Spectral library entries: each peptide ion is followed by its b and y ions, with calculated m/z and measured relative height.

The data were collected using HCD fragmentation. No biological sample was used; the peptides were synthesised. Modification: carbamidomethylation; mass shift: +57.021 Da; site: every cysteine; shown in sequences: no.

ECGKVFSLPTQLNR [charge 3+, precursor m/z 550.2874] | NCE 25
175.119 1 y1
265.656 1 y4++
289.162 4 y2
290.081 3 b2
364.706 100 y6++
402.246 9 y3
404.687 2 b7++
421.248 4 y7++
461.229 3 b8++
475.197 1 b4
509.755 1 b9++
530.305 15 y4
560.279 1 b10++
574.265 2 b5
624.308 3 b11++
631.352 21 y5
680.391 4 y12++
721.334 4 b6
728.405 81 y6
760.406 1 y13++
808.366 8 b7
841.489 1 y7
921.450 17 b8
928.521 1 y8

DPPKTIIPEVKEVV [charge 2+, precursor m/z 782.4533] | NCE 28
118.086 2 y1
213.087 4 b2
217.155 1 y2
310.140 2 b3
346.197 2 y3
431.755 1 b8++
438.235 1 b4
474.292 8 y4
496.277 1 b9++
539.282 2 b5
545.811 1 b10++
573.361 4 y5
609.858 1 b11++
627.887 1 y11++
674.380 15 b12++
676.413 6 y12++
723.914 15 b13++
724.940 100 y13++
765.451 15 b7
799.456 15 y7
862.503 1 b8
912.540 3 y8
991.546 3 b9
1025.624 1 y9
1090.614 6 b10
1126.672 3 y10
1218.709 1 b11
1254.767 1 y11
1351.820 2 y12

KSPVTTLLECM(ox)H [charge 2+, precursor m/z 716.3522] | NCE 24
156.077 40 y1
216.134 29 b2
303.112 8 y2
313.187 2 b3
412.255 10 b4
463.143 21 y3
510.728 2 y8++
513.303 6 b5
592.185 26 y4
608.789 100 y10++
614.351 6 b6
652.305 38 y11++
705.269 34 y5
727.435 12 b7
818.354 16 y6
840.519 12 b8
919.401 19 y7
969.562 12 b9
1020.449 35 y8
1119.517 6 y9
1129.592 5 b10
1216.570 31 y10
1276.628 9 b11
1303.602 13 y11

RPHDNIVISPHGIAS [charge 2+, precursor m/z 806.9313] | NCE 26
177.087 12 y2
254.161 14 b2
484.251 9 y5
506.247 8 b4
565.309 8 b10++
581.304 24 y6
633.839 33 b11++
662.349 92 b12++
668.336 19 y7
718.891 100 b13++
754.410 95 b14++
781.420 8 y8
832.442 11 b7
945.526 37 b8
1032.558 21 b9
1359.702 9 y13

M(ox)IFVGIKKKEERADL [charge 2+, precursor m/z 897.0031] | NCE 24
261.127 25 b2
408.195 42 b3
474.267 13 y4
507.264 16 b4
603.310 34 y5
643.875 12 y11++
677.369 12 b6
693.409 14 y12++
732.352 19 y6
738.424 13 b12++
766.943 52 y13++
773.942 13 b13++
831.456 100 b14++
860.447 23 y7
933.559 20 b8
988.542 39 y8
1116.637 29 y9
1190.697 12 b10
1286.743 42 y11

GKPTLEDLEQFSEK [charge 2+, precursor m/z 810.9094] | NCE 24
147.113 2 y1
186.124 14 b2
276.155 1 y2
283.176 1 b3
363.187 4 y3
384.224 1 b4
492.256 1 b9++
497.308 4 b5
510.256 3 y4
619.301 1 y10++
626.351 2 b6
638.314 3 y5
669.825 1 y11++
718.351 100 y12++
737.857 1 b13++
741.378 2 b7
767.357 3 y6
782.399 1 y13++
854.462 1 b8
880.441 4 y7
983.504 2 b9
995.468 7 y8
1111.563 1 b10
1124.511 9 y9
1237.595 6 y10
1258.631 2 b11
1338.642 3 y11
1345.663 1 b12
1435.695 20 y12
1474.706 1 b13

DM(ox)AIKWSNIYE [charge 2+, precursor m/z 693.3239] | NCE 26
148.060 18 y1
263.070 15 b2
311.124 100 y2
334.107 20 b3
424.208 3 y3
447.191 12 b4
481.724 17 b8++
538.266 17 b9++
575.286 2 b5
619.797 3 b10++
761.365 3 b6
811.362 2 y6
848.397 4 b7
939.457 11 y7
962.440 43 b8
1052.541 4 y8
1075.524 57 b9
1123.578 8 y9
1238.587 3 b10

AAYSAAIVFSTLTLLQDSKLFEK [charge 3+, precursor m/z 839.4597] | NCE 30
143.081 39 b2
147.113 27 y1
276.155 23 y2
306.145 31 b3
393.177 48 b4
423.224 38 y3
464.214 26 b5
535.251 38 b6
536.308 21 y4
554.306 4 y9++
648.335 11 b7
661.372 13 y11++
664.403 14 y5
717.914 11 y12++
751.435 35 y6
768.438 20 y13++
811.954 37 y14++
866.462 37 y7
885.488 83 y15++
935.022 100 y16++
991.564 68 y17++
994.520 67 y8
1027.083 63 y18++
1062.601 41 y19++
1106.117 42 y20++
1107.604 91 y9
1187.649 22 y21++
1220.688 54 y10
1321.736 78 y11
1434.820 22 y12
1535.868 12 y13
1622.900 26 y14
1769.968 12 y15

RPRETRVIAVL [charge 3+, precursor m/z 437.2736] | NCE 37
132.102 100 y1
205.635 3 b3++
231.170 7 y2
254.161 11 b2
270.156 4 b4++
398.730 8 b6++
448.265 10 b7++
504.807 21 b8++
539.305 5 b4
540.325 40 b9++

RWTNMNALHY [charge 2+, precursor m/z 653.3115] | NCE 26
182.081 5 y1
319.140 47 y2
402.185 5 b6++
432.224 4 y3
437.703 9 b7++
503.261 2 y4
562.775 59 b9++
689.319 2 b5
803.362 5 b6
874.399 21 b7
987.483 100 b8
1124.542 3 b9
1149.515 2 y9

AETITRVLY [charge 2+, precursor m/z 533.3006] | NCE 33
182.081 28 y1
201.087 47 b2
295.165 8 y2
302.135 16 b3
336.687 5 b6++
386.222 1 b7++
516.266 1 b5
550.335 9 y4
651.382 77 y5
672.367 18 b6
764.466 37 y6
771.436 23 b7
865.514 100 y7
884.520 15 b8
994.557 3 y8

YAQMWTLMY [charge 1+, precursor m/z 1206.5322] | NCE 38
235.108 45 b2
313.122 8 y2
363.166 100 b3
494.207 12 b4
680.286 6 b5
781.334 6 b6

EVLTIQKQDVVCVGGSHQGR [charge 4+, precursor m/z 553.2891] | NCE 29
175.119 7 y1
229.118 26 b2
232.140 5 y2
249.133 6 y4++
321.159 8 y6++
349.670 19 y7++
360.199 8 y3
399.204 19 y8++
479.220 63 y9++
497.258 14 y4
509.588 14 y14+++
528.754 44 y10++
552.274 9 y15+++
578.288 15 y11++
584.290 11 y5
589.969 38 y16+++
623.651 43 y17+++
635.802 17 y12++
641.311 20 y6
660.339 5 b18+++
661.346 36 y18+++
698.333 100 y7
699.831 17 y13++
756.908 4 b13++
763.878 21 y14++
797.401 34 y8
827.908 14 y15++
884.450 7 y16++
957.432 22 y9
1056.500 7 y10